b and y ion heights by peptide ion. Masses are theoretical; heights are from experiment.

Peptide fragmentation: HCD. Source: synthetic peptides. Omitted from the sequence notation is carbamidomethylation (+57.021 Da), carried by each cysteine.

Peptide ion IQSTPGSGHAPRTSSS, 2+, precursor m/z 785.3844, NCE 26
242.150|55 = b2+
329.182|12 = b3+
430.230|15 = b4+
493.736|1 = y10++
537.263|1 = y5+
570.773|68 = y12++
595.307|1 = b12++
621.297|21 = y13++
634.315|47 = y6+
645.831|3 = b13++
664.813|56 = y14++
671.336|2 = b7+
689.347|8 = b14++
705.353|22 = y7+
728.357|2 = b8+
728.842|20 = y15++
732.863|12 = b15++
842.411|6 = y8+
865.416|13 = b9+
899.433|11 = y9+
936.453|24 = b10+
986.465|5 = y10+
1043.486|5 = y11+
1140.539|100 = y12+
1241.587|8 = y13+
1328.619|35 = y14+

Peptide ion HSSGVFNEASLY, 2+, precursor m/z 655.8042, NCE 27
182.081|51 = y1+
225.098|5 = b2+
295.165|48 = y2+
308.148|3 = b6++
365.169|8 = b7++
382.197|7 = y3+
429.691|74 = b8++
453.234|2 = y4+
465.209|36 = b9++
468.220|48 = b5+
508.725|20 = b10++
615.289|39 = b6+
729.331|44 = b7+
858.374|49 = b8+
929.411|46 = b9+
1016.443|100 = b10+
1129.527|33 = b11+

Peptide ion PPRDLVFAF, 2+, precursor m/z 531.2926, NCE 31
166.086|92 = y1+
233.624|4 = b4++
237.123|65 = y2+
290.166|13 = b5++
339.700|45 = b6++
351.214|2 = b3+
384.192|8 = y3+
413.235|68 = b7++
448.753|38 = b8++
466.241|6 = b4+
579.325|18 = b5+
596.344|2 = y5+
678.393|100 = b6+
825.462|86 = b7+
867.472|1 = y7+
896.499|53 = b8+
964.525|22 = y8+

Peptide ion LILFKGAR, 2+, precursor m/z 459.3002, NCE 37
175.119|14 = y1+
216.140|3 = y4++
227.175|33 = b2+
246.156|2 = y2+
289.674|8 = y5++
303.178|23 = y3+
340.259|2 = b3+
346.216|11 = y6++
402.758|4 = y7++
431.272|38 = y4+
578.341|66 = y5+
691.425|100 = y6+
804.509|9 = y7+

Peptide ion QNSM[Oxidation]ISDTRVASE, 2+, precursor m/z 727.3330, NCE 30
148.060|9 = y1+
235.092|23 = y2+
243.109|19 = b2+
306.130|4 = y3+
330.141|9 = b3+
405.198|3 = y4+
477.176|7 = b4+
561.299|8 = y5+
590.260|3 = b5+
606.282|3 = y11++
610.290|3 = b11++
653.806|5 = b12++
662.347|68 = y6+
777.374|21 = y7+
864.406|100 = y8+
977.490|49 = y9+
1124.525|10 = y10+
1148.536|7 = b10+
1211.557|25 = y11+
1325.600|4 = y12+

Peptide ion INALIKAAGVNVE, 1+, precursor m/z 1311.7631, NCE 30
228.134|15 = b2+
299.171|100 = b3+
412.255|100 = b4+
525.340|31 = b5+
653.434|11 = b6+
659.336|4 = y7+
724.472|59 = b7+
787.431|29 = y8+
795.509|36 = b8+
852.530|12 = b9+
900.515|8 = y9+
951.599|16 = b10+
1065.641|7 = b11+
1164.710|17 = b12+

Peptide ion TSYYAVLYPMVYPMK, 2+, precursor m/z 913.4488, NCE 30
147.113|5 = y1+
189.087|4 = b2+
278.153|6 = y2+
352.150|20 = b3+
375.206|67 = y3+
515.214|9 = b4+
538.269|50 = y4+
586.251|17 = b5+
637.338|12 = y5+
685.319|17 = b6+
768.378|5 = y6+
798.403|7 = b7+
865.431|100 = y7+
1028.494|96 = y8+
1141.578|78 = y9+
1240.647|46 = y10+
1311.684|36 = y11+
1474.747|13 = y12+

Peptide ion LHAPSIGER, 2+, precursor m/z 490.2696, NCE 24
175.119|2 = y1+
251.150|75 = b2+
322.187|53 = b3+
361.183|1 = y3+
433.728|39 = y8++
561.299|1 = y5+
658.352|78 = y6+
729.389|100 = y7+
805.420|1 = b8+

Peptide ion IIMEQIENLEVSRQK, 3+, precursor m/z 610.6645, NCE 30
147.113|2 = y1+
227.175|26 = b2+
275.171|1 = y2+
358.216|1 = b3+
431.272|2 = y3+
487.275|2 = y8++
518.305|10 = y4+
551.796|4 = y9++
608.338|10 = y10++
615.317|1 = b5+
617.373|10 = y5+
672.367|16 = y11++
728.401|7 = b6+
736.889|25 = y12++
746.416|12 = y6+
802.409|100 = y13++
858.951|16 = y14++
973.543|9 = y8+
1084.571|2 = b9+
1102.585|12 = y9+
1215.669|5 = y10+
1343.728|2 = y11+

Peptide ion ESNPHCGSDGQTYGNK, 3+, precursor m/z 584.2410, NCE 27
147.113|7 = y1+
217.082|9 = b2+
241.124|5 = y4++
261.156|7 = y2+
291.648|13 = y5++
318.177|33 = y3+
331.125|2 = b3+
355.677|4 = y6++
384.188|5 = y7++
441.701|2 = y8++
481.241|55 = y4+
492.677|2 = b9++
521.188|5 = b10++
582.288|100 = y5+
585.217|4 = b11++
593.743|4 = y11++
635.741|4 = b12++
662.273|40 = y12++
710.347|11 = y6+
710.799|77 = y13++
767.368|27 = y7+
767.821|18 = y14++
811.337|21 = y15++
869.321|2 = b8+
882.395|16 = y8+
969.427|4 = y9+
984.348|2 = b9+
1026.449|4 = y10+
1041.369|3 = b10+
1169.428|2 = b11+
1186.479|6 = y11+

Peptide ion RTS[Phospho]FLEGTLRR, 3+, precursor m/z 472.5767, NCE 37
175.119|72 = y1+
222.656|5 = y3++
258.156|16 = b2+
273.180|5 = y4++
301.690|100 = y5++
366.212|12 = y6++
422.754|13 = y7++
444.304|8 = y3+
496.288|13 = y8++
602.373|20 = y5+
731.416|13 = y6+

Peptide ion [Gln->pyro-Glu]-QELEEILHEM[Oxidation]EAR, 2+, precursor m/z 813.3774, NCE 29
175.119|14 = y1+
241.082|7 = b2+
246.156|46 = y2+
354.166|62 = b3+
375.199|9 = y3+
394.671|18 = y6++
451.213|12 = y7++
483.209|64 = b4+
507.755|16 = y8++
522.234|19 = y4+
572.277|21 = y9++
612.251|81 = b5+
636.798|14 = y10++
651.277|45 = y5+
693.340|10 = y11++
725.335|46 = b6+
788.336|100 = y6+
838.419|20 = b7+
901.420|78 = y7+
975.478|16 = b8+
1014.504|23 = y8+
1104.521|10 = b9+
1143.546|15 = y9+
1251.556|2 = b10+
1272.589|4 = y10+
1380.599|8 = b11+
1451.636|3 = b12+

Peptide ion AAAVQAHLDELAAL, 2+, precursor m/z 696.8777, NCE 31
132.102|42 = y1+
143.081|36 = b2+
203.139|72 = y2+
214.119|23 = b3+
274.176|7 = y3+
313.187|10 = b4+
439.230|5 = b9++
441.246|5 = b5+
503.751|47 = b10++
512.283|6 = b6+
560.293|34 = b11++
595.812|6 = b12++
631.330|3 = y6+
649.342|12 = b7+
762.426|14 = b8+
877.453|19 = b9+
881.473|2 = y8+
952.510|2 = y9+
1006.495|100 = b10+
1080.568|2 = y10+
1119.579|51 = b11+
1179.637|2 = y11+
1190.616|48 = b12+
1261.654|11 = b13+